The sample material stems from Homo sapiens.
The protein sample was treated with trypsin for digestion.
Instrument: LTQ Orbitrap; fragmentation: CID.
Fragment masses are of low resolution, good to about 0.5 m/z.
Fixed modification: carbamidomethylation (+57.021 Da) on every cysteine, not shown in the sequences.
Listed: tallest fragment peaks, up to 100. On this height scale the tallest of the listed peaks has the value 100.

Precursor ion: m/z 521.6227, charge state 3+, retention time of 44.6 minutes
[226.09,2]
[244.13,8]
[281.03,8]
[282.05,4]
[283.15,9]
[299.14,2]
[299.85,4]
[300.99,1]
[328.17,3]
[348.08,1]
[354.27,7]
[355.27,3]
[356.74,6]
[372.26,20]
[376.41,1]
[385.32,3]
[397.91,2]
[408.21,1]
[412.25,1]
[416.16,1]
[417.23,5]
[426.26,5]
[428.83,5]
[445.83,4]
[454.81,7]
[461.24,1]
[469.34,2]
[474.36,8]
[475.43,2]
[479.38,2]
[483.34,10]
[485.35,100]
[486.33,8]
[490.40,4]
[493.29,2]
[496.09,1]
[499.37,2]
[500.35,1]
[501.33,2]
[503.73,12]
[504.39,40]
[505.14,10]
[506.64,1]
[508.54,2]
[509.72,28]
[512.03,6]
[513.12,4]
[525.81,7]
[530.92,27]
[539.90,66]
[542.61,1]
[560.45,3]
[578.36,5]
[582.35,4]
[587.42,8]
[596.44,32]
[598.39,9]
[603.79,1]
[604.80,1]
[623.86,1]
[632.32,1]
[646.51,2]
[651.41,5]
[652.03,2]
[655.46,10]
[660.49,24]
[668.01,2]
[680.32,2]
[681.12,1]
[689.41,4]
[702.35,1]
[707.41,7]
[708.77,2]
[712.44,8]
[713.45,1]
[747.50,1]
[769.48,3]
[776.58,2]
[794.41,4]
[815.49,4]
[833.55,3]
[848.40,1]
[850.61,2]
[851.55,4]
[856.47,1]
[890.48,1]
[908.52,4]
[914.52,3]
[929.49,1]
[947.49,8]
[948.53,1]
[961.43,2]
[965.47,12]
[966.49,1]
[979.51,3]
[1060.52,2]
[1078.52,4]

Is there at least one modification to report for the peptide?
The answer is no.

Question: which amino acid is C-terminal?
R (arginine).

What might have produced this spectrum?
EGLGKPQPRDRGPR (strong)

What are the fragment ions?
y(4) or b(5) = 485.35; b(10)-18(2+) or y(9)-18(2+) = 530.92; y(9)(2+) or b(10)(2+) = 539.90

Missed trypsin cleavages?
2 missed: after R9 and R11.

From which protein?
Zinc finger protein 48 (ZNF48, Q96MX3), residues 83 to 96.